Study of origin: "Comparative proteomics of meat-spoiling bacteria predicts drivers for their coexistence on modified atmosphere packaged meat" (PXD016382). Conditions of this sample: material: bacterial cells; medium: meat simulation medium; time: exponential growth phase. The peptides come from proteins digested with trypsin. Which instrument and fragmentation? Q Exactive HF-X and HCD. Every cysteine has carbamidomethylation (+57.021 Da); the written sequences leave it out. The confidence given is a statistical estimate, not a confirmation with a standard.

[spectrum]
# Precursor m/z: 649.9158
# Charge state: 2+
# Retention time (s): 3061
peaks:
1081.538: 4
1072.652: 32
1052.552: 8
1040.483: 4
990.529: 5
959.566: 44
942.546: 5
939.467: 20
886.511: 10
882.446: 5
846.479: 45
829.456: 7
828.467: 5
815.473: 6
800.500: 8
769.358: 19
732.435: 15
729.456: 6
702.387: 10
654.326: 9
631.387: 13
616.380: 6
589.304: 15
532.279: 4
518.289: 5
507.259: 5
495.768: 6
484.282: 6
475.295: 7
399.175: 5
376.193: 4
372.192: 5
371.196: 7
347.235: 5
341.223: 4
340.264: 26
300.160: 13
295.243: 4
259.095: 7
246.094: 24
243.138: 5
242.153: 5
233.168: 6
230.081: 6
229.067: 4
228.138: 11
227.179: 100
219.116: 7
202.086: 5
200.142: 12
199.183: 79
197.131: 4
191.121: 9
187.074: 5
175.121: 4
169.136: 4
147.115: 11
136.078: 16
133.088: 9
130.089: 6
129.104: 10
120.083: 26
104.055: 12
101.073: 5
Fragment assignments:
101.07  Q immonium
129.10  y1-H2O
130.09  y1-NH3
147.12  y1
199.18  a2
200.14  int(IN-CO)
227.18  b2
228.14  int(IN)
340.26  b3
341.22  int(IIN)
347.24  y3
372.19  int(NTGV)
475.30  y4
631.39  y6
732.44  y7
828.47  y8-H2O
829.46  y8-NH3
846.48  y8
942.55  y9-NH3
959.57  y9
1072.65  y10
Shortlist:
- ILIINTGVQSIK (confident)
Monoisotopic mass: 1297.7969 Da | Matched intensity: 56% | Backbone bonds with an ion: 8 of 11 | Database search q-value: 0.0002 | Protein: Probable butyrate kinase (buk, A0A2X0QIZ3) | Position in protein: 14-25 | Species: Brochothrix thermosphacta
Further peaks fit a co-eluting peptide: MNLGIDFSSGTR (2+, m/z 649.32): y1 175.12, b2 246.09, y5 507.26, y6 654.33, y7 769.36, y8 882.45, y9 939.47, y10 1052.55